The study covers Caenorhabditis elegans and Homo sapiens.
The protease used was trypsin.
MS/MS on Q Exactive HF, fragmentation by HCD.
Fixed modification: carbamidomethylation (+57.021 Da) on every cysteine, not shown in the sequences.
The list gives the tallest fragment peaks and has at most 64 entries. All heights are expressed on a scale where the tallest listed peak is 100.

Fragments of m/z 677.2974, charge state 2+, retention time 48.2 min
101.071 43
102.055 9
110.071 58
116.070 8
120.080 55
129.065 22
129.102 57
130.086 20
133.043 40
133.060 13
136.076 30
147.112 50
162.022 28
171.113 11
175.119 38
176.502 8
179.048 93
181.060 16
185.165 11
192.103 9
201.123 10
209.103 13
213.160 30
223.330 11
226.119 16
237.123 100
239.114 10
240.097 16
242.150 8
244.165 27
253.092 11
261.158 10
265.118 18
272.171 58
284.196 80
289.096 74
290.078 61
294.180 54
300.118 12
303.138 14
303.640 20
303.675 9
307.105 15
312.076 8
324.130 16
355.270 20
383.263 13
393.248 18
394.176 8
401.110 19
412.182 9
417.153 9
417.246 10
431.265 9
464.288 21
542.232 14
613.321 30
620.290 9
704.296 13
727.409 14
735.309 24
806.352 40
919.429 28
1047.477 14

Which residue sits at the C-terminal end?
C, that is, cysteine.

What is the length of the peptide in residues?
Peptide length = 11 residues.

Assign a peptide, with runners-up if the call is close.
{"TYFAHDALQQC": "99%"}

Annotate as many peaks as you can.
101.071 imm. Q; 110.071 imm. H; 120.080 imm. F; 133.043 imm. C(cam); 136.076 imm. Y; 179.048 y1; 237.123 a2; 265.118 b2; 289.096 y2-H2O; 290.078 y2-NH3; 307.105 y2; 324.130 int AHD; 394.176 b3-H2O; 412.182 b3; 417.153 y3-H2O; 620.290 b5; 735.309 b6; 806.352 b7; 919.429 b8; 1047.477 b9

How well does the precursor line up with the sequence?
Compared with the calculated m/z (677.2982), the error amounts to -1.2 ppm.